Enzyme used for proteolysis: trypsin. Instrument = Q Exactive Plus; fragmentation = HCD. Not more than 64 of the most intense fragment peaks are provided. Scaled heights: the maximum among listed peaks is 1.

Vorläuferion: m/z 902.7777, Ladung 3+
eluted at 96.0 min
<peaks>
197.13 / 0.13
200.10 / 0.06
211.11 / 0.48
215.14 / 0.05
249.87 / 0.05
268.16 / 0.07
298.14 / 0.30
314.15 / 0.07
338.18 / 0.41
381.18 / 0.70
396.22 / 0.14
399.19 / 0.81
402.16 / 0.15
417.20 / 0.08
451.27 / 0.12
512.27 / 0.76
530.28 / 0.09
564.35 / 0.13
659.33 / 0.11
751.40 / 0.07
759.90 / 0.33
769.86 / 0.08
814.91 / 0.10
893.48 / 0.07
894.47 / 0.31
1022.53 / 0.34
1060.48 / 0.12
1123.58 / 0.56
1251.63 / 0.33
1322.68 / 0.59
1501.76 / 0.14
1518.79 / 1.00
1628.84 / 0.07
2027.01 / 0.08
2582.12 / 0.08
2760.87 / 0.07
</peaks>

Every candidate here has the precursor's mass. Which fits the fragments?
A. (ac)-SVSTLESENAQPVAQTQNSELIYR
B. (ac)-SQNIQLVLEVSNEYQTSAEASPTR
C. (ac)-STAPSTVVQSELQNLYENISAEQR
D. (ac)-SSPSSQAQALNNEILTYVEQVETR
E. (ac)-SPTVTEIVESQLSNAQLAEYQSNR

It is A, (ac)-SVSTLESENAQPVAQTQNSELIYR. Matching b and y ions: 14 for A, 0 for B, 1 for C, 0 for D and 0 for E.

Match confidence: very strong
Labelled peaks: 338.18 y2; 451.27 y3; 564.35 y4; 894.47 y7; 1022.53 y8; 1123.58 y9; 1251.63 y10; 1322.68 y11; 1518.79 y13; 759.90 y13^2; 417.20 b4; 530.28 b5; 659.33 b6; 1060.48 b10; 1501.76 y13-NH3; 751.40 y13-NH3^2; 1628.84 y14-H2O; 211.11 b2-H2O; 298.14 b3-H2O; 399.19 b4-H2O; 512.27 b5-H2O; 197.13 int PV; 200.10 int AQ; 215.14 int TL; 268.16 int PVA; 314.15 int NAQ; 396.22 int AQPV; 402.16 int SENA